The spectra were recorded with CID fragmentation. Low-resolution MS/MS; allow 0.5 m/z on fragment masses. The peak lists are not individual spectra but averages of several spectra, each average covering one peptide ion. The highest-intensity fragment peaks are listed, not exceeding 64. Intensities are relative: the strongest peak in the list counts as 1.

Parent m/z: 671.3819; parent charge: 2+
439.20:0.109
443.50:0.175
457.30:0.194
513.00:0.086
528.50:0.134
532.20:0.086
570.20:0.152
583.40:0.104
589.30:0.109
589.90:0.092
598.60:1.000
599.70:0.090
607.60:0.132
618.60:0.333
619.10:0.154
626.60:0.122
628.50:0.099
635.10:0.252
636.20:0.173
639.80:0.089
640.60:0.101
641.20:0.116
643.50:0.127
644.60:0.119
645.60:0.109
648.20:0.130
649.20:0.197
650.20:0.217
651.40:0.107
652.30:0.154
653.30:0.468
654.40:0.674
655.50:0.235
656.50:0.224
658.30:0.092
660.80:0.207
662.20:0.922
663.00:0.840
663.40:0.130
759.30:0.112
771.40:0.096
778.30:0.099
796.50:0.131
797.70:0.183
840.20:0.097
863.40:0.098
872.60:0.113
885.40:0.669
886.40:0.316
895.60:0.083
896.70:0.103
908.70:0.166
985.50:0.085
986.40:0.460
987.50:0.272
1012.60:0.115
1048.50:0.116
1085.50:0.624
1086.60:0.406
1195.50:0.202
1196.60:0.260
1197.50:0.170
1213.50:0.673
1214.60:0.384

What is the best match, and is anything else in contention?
{"KQVTPLFAYFK": "secure, 99%"}

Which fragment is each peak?
885.40	y7
986.40	y8
1085.50	y9
1213.50	y10
1048.50	b9
1195.50	b10
439.20	b4-H2O
457.30	b4 or y3
662.20	p-H2O^2
886.40	y7 isotope
987.50	y8 isotope
1086.60	y9 isotope
1214.60	y10 isotope